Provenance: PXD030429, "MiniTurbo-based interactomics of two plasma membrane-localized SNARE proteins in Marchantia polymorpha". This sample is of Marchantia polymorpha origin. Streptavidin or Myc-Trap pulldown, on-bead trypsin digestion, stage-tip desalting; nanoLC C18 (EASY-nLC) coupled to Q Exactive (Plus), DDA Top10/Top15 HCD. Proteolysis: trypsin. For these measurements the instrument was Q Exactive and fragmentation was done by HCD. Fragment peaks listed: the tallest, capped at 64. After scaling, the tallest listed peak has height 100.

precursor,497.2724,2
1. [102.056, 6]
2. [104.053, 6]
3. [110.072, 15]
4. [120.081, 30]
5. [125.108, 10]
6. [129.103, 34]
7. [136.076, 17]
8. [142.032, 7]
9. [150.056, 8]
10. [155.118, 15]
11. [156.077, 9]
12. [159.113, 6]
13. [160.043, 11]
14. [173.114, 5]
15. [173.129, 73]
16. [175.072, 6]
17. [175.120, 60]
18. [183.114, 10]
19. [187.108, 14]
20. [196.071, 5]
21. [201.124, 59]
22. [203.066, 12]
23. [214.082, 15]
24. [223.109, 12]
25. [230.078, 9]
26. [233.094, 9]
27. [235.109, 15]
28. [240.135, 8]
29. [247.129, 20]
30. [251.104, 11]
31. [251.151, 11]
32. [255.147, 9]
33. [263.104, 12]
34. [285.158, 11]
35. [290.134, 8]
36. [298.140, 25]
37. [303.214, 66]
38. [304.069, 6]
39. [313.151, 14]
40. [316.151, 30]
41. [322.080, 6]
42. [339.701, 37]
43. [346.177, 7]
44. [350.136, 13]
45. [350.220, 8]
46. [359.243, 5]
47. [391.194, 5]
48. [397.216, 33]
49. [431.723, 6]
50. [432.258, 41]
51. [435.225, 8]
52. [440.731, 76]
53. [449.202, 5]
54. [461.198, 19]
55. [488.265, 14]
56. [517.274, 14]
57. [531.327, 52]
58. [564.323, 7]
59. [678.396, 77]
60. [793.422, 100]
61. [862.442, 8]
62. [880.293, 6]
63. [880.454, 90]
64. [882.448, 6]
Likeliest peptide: LSDFVEKR (prob. 0.99)
Monoisotopic mass: 992.5291 Da
Error: +1.2 ppm
Share of listed intensity explained: 71%
Bonds covered: 7 of 7
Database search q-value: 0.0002
Neutral mass: 992.530 Da
Order taken from the database: none
Peak labels:
175.120 y1
303.214 y2
432.258 y3
531.327 y4
678.396 y5
339.701 y5²⁺
793.422 y6
397.216 y6²⁺
880.454 y7
440.731 y7²⁺
201.124 b2
316.151 b3
862.442 y7-H2O
431.723 y7-H2O²⁺
183.114 b2-H2O
298.140 b3-H2O
173.129 a2
488.265 precursor-H2O²⁺
175.072 internal-SD-CO
203.066 internal-SD
235.109 internal-DF-CO
263.104 internal-DF
350.136 internal-SDF
449.202 internal-SDFV
102.056 Imm-E
120.081 Imm-F